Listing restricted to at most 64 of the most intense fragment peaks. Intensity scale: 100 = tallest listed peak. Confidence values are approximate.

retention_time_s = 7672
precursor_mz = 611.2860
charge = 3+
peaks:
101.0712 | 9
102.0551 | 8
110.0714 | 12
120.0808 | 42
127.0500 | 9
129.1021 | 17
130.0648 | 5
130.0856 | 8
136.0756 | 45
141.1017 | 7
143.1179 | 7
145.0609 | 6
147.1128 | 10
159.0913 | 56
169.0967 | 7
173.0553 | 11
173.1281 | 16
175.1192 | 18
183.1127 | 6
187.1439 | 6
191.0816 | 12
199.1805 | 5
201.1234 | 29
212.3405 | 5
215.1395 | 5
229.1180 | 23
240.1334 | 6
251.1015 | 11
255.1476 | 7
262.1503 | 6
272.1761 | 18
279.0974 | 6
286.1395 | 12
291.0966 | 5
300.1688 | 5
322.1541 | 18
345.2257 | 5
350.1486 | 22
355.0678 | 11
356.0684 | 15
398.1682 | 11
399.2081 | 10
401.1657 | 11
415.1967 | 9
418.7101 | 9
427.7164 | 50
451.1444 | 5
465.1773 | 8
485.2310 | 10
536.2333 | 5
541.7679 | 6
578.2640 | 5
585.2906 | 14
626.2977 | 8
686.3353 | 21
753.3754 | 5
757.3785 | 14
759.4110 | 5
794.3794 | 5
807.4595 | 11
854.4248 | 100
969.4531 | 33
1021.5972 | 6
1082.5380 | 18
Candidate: GDLDYWLDPATWHSR - 0.99
Calculated monoisotopic mass: 1830.8325 Da
Share of listed intensity explained: 70%
Cleavages seen: 12 of 14
Protein match: Regulating synaptic membrane exocytosis protein 1 (Rims1, Q99NE5)
Position in protein: 396-410
Species: Mus musculus
Precursor neutral mass: 1830.836 Da
Ion assignments: 854.42: y7, 159.09: imm(W), 427.72: y7++, 136.08: imm(Y), 969.45: y8, 201.12: int(DL-CO), 229.12: int(DL), 350.15: int(YW), 686.34: y5, 1082.54: y9, 272.18: int(WL-CO), 322.15: int(YW-CO), 175.12: y1, 585.29: y4, 757.38: y6, 286.14: b3, 110.07: imm(H), 401.17: b4, 173.06: b2, 251.10: int(DY-CO), 399.21: y3, 485.23: y8++, 415.20: int(WLD), 418.71: y7-H2O++, 626.30: y10-NH3++, 465.18: int(DYW), 141.10: int(PA-CO), 169.10: int(PA), 262.15: y2, 279.10: int(DY), 541.77: y9++, 145.06: a2, 300.17: int(WL), 578.26: int(LDYW)

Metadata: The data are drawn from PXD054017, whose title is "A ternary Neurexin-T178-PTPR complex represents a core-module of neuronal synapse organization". The study's record names Mus musculus and Rattus norvegicus. Conditions of this sample: material: brain membrane fraction; treatment: none (input membranes); method: Q Exactive HF-X, HCD top25. Digestion was done with trypsin. The peptide ions were fragmented by HCD.